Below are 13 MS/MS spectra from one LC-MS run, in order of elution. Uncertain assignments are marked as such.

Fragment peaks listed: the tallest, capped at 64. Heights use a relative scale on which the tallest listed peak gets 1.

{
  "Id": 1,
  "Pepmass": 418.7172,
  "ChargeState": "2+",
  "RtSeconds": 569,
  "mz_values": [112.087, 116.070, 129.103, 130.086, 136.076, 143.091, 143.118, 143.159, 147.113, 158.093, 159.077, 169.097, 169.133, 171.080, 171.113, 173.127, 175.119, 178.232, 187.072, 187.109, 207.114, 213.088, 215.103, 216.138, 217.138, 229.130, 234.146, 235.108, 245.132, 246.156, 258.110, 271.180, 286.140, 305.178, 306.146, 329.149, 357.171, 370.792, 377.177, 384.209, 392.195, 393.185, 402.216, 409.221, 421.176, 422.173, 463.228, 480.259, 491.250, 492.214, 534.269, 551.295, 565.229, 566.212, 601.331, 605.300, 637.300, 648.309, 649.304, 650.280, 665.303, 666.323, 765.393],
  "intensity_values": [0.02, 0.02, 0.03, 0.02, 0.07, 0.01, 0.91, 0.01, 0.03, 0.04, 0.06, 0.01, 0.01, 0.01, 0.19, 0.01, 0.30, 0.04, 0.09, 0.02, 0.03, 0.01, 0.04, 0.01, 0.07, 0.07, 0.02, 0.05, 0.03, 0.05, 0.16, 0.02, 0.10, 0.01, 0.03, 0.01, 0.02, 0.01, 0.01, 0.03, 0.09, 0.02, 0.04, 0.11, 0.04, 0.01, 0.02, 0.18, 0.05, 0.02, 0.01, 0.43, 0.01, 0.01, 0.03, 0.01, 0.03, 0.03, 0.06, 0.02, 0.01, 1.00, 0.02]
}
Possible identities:
#1 AVDAAYAR: confident
Peak identities: y1 = 175.119; y2 = 246.156; y3 = 409.221; y4 = 480.259; y5 = 551.295; y6 = 666.323; y7 = 765.393; b2 = 171.113; b3 = 286.140; y1-17 = 158.093; y2-17 = 229.130; y3-17 = 392.195; y4-17 = 463.228; y5-17 = 534.269; y6-18 = 648.309; a2 = 143.118; internal DA-28 = 159.077; internal DA = 187.072; internal VD-28 = 187.109; internal AY-28 = 207.114; internal VD = 215.103; internal AY = 235.108; internal DAA = 258.110; internal AAY = 306.146; internal DAAY = 421.176; immonium R-17 = 112.087; immonium Y = 136.076

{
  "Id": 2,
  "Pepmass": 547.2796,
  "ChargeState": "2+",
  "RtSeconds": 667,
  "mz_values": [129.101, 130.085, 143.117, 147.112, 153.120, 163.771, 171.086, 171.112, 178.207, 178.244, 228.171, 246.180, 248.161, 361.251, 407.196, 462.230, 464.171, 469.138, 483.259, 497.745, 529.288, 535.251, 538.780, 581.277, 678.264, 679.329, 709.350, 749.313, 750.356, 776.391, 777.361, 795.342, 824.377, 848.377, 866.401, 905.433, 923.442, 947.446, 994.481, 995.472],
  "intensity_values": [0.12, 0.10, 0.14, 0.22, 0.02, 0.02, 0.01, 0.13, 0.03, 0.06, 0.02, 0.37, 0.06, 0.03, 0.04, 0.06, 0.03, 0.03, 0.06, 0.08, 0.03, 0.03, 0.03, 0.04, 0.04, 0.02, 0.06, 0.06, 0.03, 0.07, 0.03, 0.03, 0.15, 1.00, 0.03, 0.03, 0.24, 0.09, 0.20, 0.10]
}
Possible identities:
#1 VAVDQPTDVK with a sodium ion in place of a proton (+21.982 Da) (unlocalised): probable
Peak identities: y1 = 147.112; y2 = 246.180; y7 = 824.377; y8 = 923.442; y8^2+ = 462.230; y9 = 994.481; y9^2+ = 497.745; b2 = 171.112; b4 = 407.196; b5 = 535.251; b8 = 848.377; b9 = 947.446; y1-18 = 129.101; y1-17 = 130.085; y2-18 = 228.171; y8-18 = 905.433; a2 = 143.117

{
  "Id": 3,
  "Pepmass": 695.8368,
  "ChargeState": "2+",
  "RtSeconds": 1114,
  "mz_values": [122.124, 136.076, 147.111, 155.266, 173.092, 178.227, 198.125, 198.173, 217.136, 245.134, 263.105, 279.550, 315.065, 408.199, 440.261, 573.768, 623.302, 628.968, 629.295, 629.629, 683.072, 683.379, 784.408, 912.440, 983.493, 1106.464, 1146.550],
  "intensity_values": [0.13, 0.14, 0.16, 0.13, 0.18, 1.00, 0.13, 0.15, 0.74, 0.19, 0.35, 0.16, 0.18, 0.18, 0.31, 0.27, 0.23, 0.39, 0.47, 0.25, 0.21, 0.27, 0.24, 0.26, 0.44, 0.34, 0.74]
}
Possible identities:
#1 MIYAASQEAVASK, carrying a sodium ion in place of a proton (+21.982 Da) at an undetermined site: possible
Peak identities: y1 = 147.111; y9 = 912.440; y10 = 983.493; y11 = 1146.550; y11^2+ = 573.768; b2 = 245.134; b3 = 408.199; a2 = 217.136; immonium Y = 136.076

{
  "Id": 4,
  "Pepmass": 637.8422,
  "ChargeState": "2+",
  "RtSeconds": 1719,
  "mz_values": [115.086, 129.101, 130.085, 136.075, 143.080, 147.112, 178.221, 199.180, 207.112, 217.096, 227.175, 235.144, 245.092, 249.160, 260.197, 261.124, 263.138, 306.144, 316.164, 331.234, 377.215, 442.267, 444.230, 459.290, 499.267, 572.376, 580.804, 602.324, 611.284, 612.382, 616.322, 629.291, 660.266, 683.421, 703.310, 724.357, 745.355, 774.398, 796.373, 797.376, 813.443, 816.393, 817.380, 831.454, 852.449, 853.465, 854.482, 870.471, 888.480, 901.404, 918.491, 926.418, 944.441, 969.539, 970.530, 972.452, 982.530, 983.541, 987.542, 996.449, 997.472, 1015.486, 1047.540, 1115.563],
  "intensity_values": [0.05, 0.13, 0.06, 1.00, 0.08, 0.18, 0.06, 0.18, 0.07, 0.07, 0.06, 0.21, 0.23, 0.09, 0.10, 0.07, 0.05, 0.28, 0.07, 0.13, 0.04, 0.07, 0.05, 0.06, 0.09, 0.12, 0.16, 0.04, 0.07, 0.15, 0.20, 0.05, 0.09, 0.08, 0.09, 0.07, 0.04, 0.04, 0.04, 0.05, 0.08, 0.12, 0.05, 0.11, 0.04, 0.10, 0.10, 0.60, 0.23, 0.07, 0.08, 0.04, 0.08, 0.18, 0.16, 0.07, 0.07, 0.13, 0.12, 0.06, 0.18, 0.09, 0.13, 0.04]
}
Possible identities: no confident match

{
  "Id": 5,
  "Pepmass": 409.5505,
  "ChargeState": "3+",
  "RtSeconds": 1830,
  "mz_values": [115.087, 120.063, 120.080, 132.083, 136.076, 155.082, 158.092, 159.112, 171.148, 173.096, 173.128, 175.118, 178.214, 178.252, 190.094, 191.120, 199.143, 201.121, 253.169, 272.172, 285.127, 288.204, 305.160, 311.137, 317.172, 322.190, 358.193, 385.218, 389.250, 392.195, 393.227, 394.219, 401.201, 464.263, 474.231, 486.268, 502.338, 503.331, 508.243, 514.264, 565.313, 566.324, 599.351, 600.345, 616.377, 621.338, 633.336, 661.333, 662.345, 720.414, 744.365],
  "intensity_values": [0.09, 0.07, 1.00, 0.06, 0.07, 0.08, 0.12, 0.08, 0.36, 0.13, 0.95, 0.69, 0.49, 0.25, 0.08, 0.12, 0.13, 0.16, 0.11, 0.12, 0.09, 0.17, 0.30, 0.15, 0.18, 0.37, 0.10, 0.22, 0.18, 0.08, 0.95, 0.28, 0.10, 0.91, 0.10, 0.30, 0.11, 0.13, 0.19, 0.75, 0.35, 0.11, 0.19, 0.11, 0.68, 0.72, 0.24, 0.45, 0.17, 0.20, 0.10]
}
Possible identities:
#1 LRDEFTAAFR as its M+1 isotope: confident
Peak identities: y1 = 175.118; y2 = 322.190; y3 = 393.227; y4 = 464.263; y5 = 565.313; b3 = 385.218; b4 = 514.264; b5 = 661.333; y1-17 = 158.092; y2-17 = 305.160; b2-17 = 253.169; b6-18 = 744.365; a4 = 486.268; a5 = 633.336; immonium F = 120.080

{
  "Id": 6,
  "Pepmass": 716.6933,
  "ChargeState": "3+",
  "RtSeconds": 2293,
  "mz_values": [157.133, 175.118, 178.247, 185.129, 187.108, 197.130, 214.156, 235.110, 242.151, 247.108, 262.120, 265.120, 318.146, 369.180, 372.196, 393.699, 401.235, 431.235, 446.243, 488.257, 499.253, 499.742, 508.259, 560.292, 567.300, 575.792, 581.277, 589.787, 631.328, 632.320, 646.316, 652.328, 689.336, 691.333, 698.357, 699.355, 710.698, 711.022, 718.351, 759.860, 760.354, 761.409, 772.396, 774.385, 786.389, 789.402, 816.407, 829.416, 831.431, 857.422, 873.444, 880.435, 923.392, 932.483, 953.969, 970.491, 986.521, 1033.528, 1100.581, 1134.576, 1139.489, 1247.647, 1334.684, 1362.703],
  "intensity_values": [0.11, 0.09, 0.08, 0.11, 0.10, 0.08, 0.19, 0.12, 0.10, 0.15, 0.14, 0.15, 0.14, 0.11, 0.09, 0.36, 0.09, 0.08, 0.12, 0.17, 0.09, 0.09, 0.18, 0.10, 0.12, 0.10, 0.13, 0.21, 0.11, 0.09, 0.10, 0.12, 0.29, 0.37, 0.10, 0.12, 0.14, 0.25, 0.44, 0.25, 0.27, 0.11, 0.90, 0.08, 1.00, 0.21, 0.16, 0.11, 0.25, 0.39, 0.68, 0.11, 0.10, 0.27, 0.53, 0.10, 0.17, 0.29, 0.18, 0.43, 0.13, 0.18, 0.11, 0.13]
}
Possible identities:
#1 QIFQLHPEYIAPGGNAAGSR, carrying a sodium ion in place of a proton (+21.982 Da) at an undetermined site: probable
Peak identities: y1 = 175.118; y7 = 632.320; y8 = 689.336; y9 = 786.389; y9^2+ = 393.699; y10 = 857.422; y12^2+ = 567.300; y14^2+ = 691.333; y15^2+ = 759.860; y16^2+ = 816.407; y17^2+ = 880.435; y18^2+ = 953.969; b2 = 242.151; b8^2+ = 508.259; b9^2+ = 589.787; b11 = 1362.703; b3-17 = 372.196; b8-18^2+ = 499.253; b8-17^2+ = 499.742; b9-17^2+ = 581.277; a2 = 214.156; precursor-18^3+ = 710.698; precursor-17^3+ = 711.022; internal IA-28 = 157.133; internal IA = 185.129

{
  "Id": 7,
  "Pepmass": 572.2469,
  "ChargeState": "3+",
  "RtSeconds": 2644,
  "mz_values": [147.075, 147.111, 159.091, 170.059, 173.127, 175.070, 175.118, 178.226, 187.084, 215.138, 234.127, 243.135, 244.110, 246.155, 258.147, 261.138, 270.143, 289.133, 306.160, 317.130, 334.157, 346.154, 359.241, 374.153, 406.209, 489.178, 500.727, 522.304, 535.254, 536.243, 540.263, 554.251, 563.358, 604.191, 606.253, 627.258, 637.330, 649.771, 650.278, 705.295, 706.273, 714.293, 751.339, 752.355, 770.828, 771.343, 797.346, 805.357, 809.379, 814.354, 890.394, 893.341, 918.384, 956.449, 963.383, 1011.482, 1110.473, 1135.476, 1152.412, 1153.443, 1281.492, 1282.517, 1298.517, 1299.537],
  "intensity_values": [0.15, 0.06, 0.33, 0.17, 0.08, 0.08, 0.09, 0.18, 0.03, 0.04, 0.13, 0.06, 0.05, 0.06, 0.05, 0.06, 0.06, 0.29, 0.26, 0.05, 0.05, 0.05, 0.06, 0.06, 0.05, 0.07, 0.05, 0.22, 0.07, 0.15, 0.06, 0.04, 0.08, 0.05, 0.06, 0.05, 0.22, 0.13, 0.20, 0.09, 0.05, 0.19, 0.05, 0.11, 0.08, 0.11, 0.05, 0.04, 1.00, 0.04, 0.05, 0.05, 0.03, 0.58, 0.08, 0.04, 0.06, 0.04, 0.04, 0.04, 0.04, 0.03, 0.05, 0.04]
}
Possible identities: no peptide assigned

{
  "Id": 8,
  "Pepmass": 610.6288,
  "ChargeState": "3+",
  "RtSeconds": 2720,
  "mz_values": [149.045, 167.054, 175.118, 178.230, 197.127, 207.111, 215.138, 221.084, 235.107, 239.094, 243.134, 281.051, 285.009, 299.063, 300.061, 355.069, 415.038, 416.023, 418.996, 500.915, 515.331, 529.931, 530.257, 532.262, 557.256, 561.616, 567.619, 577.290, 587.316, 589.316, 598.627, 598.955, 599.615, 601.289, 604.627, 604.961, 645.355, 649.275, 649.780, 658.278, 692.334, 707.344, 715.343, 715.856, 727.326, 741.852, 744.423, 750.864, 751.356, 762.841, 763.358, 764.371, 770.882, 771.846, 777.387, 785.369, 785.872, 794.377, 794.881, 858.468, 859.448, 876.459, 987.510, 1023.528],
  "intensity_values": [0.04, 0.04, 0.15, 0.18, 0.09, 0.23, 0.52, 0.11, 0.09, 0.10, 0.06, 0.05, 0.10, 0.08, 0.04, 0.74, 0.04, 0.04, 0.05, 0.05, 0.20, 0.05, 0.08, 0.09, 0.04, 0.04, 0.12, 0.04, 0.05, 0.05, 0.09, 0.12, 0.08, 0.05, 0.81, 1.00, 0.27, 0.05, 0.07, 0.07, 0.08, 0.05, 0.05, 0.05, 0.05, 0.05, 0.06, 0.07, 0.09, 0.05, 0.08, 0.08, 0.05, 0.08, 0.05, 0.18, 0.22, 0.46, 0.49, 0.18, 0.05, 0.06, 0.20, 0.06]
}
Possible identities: unidentified

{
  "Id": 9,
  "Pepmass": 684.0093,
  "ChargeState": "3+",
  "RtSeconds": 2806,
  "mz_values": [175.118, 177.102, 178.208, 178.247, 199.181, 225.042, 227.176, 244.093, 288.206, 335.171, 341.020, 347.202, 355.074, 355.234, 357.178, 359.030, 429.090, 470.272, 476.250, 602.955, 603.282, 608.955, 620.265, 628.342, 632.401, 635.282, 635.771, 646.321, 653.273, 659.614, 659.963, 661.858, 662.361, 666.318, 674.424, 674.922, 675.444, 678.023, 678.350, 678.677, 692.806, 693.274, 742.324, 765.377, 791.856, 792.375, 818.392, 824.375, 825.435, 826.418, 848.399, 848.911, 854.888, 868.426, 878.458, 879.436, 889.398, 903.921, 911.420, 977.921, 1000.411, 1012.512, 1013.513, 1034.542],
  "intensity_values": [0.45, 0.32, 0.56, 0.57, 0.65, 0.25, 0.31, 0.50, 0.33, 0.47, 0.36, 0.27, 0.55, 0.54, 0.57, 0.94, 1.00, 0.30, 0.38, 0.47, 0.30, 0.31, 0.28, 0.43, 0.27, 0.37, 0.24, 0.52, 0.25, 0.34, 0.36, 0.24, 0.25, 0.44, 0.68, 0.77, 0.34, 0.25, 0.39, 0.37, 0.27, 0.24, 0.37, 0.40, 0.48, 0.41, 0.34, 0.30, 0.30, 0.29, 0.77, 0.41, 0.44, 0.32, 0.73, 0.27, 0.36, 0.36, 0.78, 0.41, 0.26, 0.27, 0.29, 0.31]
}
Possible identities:
#1 LLQLVVDTSPQGGLDEATR and a calcium ion in place of two protons (+37.947 Da), position not fixed by the fragments: possible
Peak identities: y1 = 175.118; y3 = 347.202; y4 = 476.250; y8 = 818.392; y14^2+ = 742.324; y15^2+ = 791.856; y16^2+ = 848.399; b2 = 227.176; b3 = 355.234; y17-17^2+ = 903.921; a2 = 199.181

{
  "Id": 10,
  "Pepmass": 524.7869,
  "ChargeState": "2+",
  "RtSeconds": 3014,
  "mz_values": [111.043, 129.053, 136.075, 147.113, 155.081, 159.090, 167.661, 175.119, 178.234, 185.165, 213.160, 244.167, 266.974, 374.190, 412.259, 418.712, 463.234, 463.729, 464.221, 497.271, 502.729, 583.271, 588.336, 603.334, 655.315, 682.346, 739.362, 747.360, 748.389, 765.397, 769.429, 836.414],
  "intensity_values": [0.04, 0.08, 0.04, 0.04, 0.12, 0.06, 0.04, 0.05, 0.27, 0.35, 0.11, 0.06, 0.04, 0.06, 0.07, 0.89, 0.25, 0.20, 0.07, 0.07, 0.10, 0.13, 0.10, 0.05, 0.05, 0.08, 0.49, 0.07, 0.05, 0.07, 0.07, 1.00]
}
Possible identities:
#1 VLPGVAALTDA and a sodium ion in place of a proton (+21.982 Da), position not fixed by the fragments: possible
Peak identities: y6 = 583.271; y7 = 682.346; y8 = 739.362; y9 = 836.414; b2 = 213.160; a2 = 185.165; internal PG = 155.081

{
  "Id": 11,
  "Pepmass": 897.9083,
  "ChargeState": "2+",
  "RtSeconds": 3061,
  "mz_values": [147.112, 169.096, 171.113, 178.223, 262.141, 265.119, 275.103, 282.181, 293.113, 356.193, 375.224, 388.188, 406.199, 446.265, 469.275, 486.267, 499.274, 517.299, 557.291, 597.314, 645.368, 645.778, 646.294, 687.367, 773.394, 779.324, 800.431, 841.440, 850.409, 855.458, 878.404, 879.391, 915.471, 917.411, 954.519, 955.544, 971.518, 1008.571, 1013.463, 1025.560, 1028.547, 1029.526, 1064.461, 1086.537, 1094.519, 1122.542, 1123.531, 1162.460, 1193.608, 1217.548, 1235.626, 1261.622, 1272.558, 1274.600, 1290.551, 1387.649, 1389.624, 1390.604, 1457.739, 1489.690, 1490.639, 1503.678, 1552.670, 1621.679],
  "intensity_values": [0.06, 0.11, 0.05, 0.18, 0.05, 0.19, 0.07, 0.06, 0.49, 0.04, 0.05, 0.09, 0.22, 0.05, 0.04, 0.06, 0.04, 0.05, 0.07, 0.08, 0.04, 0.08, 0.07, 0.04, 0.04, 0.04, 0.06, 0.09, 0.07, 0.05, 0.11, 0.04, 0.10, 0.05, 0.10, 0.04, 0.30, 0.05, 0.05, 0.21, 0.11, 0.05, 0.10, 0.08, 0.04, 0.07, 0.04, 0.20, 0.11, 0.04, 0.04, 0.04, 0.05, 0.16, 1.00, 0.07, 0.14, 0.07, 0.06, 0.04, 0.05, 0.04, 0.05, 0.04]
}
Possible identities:
#1 EYLVPEFGESGVGMMK with a sodium ion in place of a proton (+21.982 Da); the site is not settled: possible
Peak identities: y1 = 147.112; y10 = 1064.461; y12 = 1290.551; y12^2+ = 645.778; y13 = 1389.624; b2 = 293.113; b3 = 406.199; y12-18 = 1272.558; b2-18 = 275.103; b3-18 = 388.188; a2 = 265.119

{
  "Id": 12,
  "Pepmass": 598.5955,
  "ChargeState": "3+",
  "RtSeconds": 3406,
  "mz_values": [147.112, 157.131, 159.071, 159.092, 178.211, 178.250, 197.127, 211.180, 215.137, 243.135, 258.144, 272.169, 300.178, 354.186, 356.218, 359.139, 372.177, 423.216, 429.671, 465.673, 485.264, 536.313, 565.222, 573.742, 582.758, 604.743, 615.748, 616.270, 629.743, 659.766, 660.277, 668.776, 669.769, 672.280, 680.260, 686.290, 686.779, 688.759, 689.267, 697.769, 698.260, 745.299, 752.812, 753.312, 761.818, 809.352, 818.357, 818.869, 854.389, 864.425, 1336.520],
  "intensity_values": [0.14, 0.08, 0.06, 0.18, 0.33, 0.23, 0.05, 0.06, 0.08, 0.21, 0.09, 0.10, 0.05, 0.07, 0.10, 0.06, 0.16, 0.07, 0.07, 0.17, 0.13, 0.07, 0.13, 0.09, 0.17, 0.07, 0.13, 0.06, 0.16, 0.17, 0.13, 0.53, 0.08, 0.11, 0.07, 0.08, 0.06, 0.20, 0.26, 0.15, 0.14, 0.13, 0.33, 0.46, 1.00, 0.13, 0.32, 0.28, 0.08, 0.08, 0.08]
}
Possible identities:
#1 SAIWGDFDAQEIFEK, carrying a calcium ion in place of two protons (+37.947 Da) at an undetermined site: probable
Peak identities: y1 = 147.112; y3 = 423.216; y4 = 536.313; y9^2+ = 582.758; y11 = 1336.520; y11^2+ = 668.776; y12^2+ = 761.818; y13^2+ = 818.357; y2-18 = 258.144; y9-18^2+ = 573.742; y11-18^2+ = 659.766; y12-18^2+ = 752.812; y12-17^2+ = 753.312; y13-18^2+ = 809.352; internal EI = 243.135; internal WGD = 359.139; immonium W = 159.092

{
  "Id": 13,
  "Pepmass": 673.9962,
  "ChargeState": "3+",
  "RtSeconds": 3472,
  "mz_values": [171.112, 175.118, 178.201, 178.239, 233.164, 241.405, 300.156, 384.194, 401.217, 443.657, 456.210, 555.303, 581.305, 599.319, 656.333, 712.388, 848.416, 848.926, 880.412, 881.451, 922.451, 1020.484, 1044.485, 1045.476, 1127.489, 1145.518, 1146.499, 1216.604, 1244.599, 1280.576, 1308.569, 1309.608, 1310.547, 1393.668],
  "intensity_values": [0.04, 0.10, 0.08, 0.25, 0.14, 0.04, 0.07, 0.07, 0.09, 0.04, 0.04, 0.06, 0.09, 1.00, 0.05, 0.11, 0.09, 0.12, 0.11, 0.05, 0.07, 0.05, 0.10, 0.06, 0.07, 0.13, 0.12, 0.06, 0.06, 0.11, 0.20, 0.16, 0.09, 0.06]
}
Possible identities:
#1 IFSLM[+15.9949]EAVDTYIPTPER with a sodium ion in place of a proton (+21.982 Da) (unlocalised): possible
Peak identities: y1 = 175.118; y3 = 401.217; y5 = 599.319; y5^2+ = 300.156; y6 = 712.388; y15^2+ = 880.412; b9 = 1044.485; b10 = 1145.518; b11 = 1308.569; y3-17 = 384.194; y5-18 = 581.305; y11-17 = 1244.599; y15-64^2+ = 848.416; b10-18 = 1127.489; a2 = 233.164; a11 = 1280.576; internal AV = 171.112

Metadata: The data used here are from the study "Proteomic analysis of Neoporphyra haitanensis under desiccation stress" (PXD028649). Derived from Pyropia haitanensis. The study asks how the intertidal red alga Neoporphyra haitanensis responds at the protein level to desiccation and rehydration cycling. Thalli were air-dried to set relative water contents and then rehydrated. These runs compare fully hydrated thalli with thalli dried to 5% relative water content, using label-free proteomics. Sample conditions: material: thalli; treatment: desiccation to 5% relative water content. The proteins were cleaved with trypsin. The fragmentation method was HCD, and the measurements were made on Orbitrap Fusion Lumos.